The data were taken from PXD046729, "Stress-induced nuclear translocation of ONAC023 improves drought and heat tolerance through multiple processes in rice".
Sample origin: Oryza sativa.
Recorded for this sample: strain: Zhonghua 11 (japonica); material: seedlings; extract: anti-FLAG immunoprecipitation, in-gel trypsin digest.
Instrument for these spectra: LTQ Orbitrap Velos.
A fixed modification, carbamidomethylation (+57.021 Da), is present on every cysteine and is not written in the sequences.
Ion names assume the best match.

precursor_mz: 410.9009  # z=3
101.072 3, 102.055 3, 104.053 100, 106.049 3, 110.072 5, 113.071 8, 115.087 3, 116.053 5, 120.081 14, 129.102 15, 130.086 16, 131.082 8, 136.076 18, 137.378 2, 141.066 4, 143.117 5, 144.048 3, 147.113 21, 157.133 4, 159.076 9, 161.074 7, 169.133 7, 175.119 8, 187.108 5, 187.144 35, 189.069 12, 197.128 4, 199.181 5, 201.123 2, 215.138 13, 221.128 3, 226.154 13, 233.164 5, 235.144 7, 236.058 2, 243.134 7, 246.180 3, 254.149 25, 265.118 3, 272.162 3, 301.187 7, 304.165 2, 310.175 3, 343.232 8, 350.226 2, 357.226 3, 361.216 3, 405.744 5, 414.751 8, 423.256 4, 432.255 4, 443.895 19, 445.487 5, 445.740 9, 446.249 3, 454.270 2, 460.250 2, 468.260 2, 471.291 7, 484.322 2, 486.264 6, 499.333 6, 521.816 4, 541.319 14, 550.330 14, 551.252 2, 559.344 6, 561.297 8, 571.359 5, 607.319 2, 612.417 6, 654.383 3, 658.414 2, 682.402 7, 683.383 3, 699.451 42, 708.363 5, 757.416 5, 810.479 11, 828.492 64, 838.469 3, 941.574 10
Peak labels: 828.492 is y8 | 147.113 is y1 | 130.086 is y1-NH3 | 129.102 is y1-H2O | 810.479 is y8-H2O | 941.574 is y9 | 414.751 is y8++ | 471.291 is y9++ | 405.744 is y8-H2O++ | 432.255 is y4 | 102.055 is a1 | 361.216 is y3 | 658.414 is y6
Ranked matches: {"ECIAVLLAVDK": "95%"}
Molecular formula: C54H95N13O17S | Monoisotopic mass: 1229.6690 Da | Share of listed intensity explained: 23% | Bond coverage: 6 of 10 | Precursor neutral mass: 1229.681 Da | Residues whose order the peaks leave open: E1-C2, A4-V5, V9-D10